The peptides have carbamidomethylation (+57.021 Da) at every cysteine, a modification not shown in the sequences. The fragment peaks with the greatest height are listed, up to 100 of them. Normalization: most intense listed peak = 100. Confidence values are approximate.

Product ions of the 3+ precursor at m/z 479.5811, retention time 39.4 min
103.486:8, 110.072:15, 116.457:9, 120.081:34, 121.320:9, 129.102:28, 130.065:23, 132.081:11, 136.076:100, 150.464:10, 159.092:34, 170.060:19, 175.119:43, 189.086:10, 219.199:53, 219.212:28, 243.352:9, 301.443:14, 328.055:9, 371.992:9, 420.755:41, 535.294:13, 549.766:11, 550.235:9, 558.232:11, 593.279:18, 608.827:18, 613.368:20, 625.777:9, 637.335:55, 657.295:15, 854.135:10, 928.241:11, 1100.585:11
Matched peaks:
| m/z | ion |
|---|---|
| 175.12 | y1 |
| 613.37 | y5 |
| 420.76 | y7 2+ |
| 535.29 | y9 2+ |
| 608.83 | y10 2+ |
| 637.34 | y11 2+ |
| 120.08 | Imm-F |
| 136.08 | Imm-Y |
Assignment: YGFNDARPVLER
Confidence in the match: secure, 99%
Modified residues: none | Elemental formula: C64H97N19O19 | Theoretical neutral mass: 1435.7208 Da

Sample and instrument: Digestion protease: trypsin. Data were collected with HCD fragmentation on Q Exactive.